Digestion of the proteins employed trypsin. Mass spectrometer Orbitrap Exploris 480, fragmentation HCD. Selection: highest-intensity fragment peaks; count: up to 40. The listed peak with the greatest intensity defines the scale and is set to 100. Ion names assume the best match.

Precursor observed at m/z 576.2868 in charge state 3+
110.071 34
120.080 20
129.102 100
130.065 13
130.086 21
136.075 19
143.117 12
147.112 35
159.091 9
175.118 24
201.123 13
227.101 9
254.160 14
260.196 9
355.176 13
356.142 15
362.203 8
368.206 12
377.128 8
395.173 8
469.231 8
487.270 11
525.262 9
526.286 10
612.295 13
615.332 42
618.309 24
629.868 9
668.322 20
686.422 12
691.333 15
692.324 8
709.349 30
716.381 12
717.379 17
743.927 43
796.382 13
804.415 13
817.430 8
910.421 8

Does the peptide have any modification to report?
No reportable modification.

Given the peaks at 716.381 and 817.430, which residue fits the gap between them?
The peaks are 101.049 apart, matching threonine (T) with residue mass 101.048.

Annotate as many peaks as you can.
147.112 [y1 +K] | 260.196 [y2 +L] | 615.332 [y5 +PEE] | 716.381 [y6 +T] | 817.430 [y7 +T] | 254.160 [b2 +RP] | 368.206 [b3 +N] | 668.322 [b5 +WN] | 796.382 [b6 +Q] | 910.421 [b7 +N] | 129.102 [y1-H2O] | 130.086 [y1-NH3] | 356.142 [int PEE] | 469.231 [int PEEL] | 159.091 [imm. W]

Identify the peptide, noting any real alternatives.
RPNWNQNTTPEELK
How sure: confident

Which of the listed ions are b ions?
b2, b3, b5, b6 and b7.

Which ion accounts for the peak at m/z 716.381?
Identity of m/z 716.381: y6 - the last 6 residues (TPEELK), charge 1+.